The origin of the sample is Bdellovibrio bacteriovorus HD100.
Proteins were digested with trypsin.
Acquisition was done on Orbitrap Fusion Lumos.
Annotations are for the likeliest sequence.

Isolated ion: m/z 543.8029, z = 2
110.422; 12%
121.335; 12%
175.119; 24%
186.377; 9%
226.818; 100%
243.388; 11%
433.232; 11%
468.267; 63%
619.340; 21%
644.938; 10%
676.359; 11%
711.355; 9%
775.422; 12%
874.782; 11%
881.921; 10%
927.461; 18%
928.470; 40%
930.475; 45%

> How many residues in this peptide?
Residue count: 8.

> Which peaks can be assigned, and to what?
175.119 → y1
468.267 → y4
619.340 → b4
676.359 → b5
711.355 → y7
775.422 → b6

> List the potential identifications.
(+304.21)-AGADGVHR
Reliability: 0.99

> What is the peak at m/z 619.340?
The signal at m/z 619.340 is annotated b4: the first 4 residues (AGAD), charge 1+.